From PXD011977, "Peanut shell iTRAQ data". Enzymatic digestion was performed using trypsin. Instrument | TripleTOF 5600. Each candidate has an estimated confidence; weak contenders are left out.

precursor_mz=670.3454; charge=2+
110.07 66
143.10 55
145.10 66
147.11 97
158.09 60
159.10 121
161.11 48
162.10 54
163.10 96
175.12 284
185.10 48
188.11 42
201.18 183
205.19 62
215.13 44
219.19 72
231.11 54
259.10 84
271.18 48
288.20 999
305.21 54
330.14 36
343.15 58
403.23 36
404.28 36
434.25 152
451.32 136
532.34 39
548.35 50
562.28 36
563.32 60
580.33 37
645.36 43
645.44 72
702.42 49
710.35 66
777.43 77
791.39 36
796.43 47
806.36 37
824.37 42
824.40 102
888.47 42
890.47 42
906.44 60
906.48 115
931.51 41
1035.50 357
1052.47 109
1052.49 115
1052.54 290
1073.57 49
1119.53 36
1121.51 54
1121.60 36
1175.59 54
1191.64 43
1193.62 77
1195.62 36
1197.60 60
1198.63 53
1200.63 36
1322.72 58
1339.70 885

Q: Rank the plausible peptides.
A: [iTRAQ8plex]-EEFNIDLR
Confidence: 99%

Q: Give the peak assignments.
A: 158.09 y1-NH3, 175.12 y1, 271.18 y2-NH3, 288.20 y2, 403.23 y3, 434.25 b1, 710.35 b3, 777.43 y6, 824.40 b4, 888.47 y7-H2O, 906.48 y7, 1035.50 b6-NH3, 1052.54 b6

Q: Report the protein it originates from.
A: ACT domain-containing protein (Ahy_B03g068763, A0A445AAT5), residues 601 to 608 (other genes whose proteins hold it: 1).

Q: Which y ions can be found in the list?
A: y1, y2, y3, y6 and y7.